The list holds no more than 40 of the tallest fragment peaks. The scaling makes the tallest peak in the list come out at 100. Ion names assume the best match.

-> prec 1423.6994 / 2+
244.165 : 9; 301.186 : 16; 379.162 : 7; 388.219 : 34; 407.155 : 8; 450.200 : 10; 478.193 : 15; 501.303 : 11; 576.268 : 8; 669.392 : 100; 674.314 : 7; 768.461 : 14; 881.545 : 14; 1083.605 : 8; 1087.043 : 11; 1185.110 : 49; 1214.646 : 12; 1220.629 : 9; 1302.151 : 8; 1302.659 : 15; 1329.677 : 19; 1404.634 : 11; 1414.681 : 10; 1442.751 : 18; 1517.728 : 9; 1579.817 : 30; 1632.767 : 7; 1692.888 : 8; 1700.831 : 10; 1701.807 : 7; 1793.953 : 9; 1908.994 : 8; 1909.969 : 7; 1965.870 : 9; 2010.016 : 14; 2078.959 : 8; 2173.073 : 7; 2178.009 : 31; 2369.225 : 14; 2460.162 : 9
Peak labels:
244.165	y2
301.186	y3
388.219	y4
501.303	y5
669.392	y7
768.461	y8
881.545	y9
1083.605	y11
1214.646	y12
1329.677	y13
1442.751	y14
1579.817	y15
1692.888	y16
1793.953	y17
1908.994	y18
2010.016	y19
2173.073	y20
1087.043	y20^2
2369.225	y22
1185.110	y22^2
1220.629	y23^2
1302.151	y24^2
407.155	b4
478.193	b5
674.314	b7
1404.634	b13
1517.728	b14
1632.767	b15
1965.870	b18
2078.959	b19
2178.009	b20
379.162	a4
450.200	a5
1414.681	p-H2O^2
576.268	int PVYTD
1302.659	y24^2 M+1
Possible sequences:
1. GADYAPVYTDTLHLDMSDIVPAISGPK - confident
Formula: C127H196N30O42S
Explained intensity: 95%
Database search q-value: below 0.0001
Species: Paracoccus denitrificans
Measured neutral mass: 2845.384 Da

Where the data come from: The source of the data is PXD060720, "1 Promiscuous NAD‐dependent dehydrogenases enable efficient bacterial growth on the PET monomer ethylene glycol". Sample: Paracoccus denitrificans SD1. Proteolysis: trypsin. Recorded with HCD fragmentation (instrument: Orbitrap Exploris 480).